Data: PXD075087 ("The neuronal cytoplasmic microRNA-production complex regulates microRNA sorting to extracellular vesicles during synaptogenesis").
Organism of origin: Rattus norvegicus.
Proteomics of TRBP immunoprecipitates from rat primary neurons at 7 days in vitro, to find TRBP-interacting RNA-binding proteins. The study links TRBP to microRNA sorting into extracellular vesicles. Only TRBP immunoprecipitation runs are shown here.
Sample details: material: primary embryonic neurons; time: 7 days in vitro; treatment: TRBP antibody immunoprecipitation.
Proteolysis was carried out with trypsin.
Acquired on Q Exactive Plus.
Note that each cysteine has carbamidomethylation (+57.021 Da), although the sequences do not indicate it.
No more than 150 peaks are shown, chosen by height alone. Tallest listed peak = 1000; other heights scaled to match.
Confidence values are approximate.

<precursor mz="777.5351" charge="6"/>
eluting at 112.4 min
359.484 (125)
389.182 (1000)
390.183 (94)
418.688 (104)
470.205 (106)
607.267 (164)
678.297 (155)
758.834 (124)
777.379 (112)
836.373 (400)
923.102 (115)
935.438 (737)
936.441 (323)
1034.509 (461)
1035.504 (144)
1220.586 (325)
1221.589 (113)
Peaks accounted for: y7++ = 389.182, b17++ = 935.438, y13-NH3++ = 758.834
Putative peptide: (+42.01)-ESHLSTSCLAFQSPNPALTFCVKTHDRLYYM(+15.99)VAPSAEAM(+15.99)R
Chance of being right: 0.55
Competing matches: n/a
Observed mass: 4659.167 Da